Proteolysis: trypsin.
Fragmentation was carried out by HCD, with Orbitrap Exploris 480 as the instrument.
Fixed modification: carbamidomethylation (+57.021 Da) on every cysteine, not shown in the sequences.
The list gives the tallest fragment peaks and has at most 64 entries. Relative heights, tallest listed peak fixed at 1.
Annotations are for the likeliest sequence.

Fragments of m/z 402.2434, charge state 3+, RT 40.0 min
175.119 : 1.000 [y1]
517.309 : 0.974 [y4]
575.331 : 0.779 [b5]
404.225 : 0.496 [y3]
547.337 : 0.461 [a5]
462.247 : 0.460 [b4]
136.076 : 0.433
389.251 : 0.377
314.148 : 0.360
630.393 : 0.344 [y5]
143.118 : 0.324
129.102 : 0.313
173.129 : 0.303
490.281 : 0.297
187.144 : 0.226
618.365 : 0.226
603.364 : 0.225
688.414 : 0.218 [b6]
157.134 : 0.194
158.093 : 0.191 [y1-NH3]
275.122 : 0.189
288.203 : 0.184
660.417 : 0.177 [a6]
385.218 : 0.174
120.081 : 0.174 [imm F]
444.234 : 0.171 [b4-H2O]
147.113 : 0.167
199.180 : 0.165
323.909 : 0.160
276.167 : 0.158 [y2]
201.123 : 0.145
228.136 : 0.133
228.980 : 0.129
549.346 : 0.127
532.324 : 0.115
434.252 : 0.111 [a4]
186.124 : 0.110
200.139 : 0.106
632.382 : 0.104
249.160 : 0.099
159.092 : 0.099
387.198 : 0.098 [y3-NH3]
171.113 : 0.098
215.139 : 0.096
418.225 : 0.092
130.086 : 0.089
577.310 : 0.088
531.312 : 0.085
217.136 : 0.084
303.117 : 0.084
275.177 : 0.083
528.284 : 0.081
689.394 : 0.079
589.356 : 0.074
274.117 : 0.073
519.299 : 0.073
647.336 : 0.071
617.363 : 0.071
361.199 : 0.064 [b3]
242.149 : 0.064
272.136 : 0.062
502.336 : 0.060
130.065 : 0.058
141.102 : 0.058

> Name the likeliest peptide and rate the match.
RGFTLILQTR
Certainty: 99%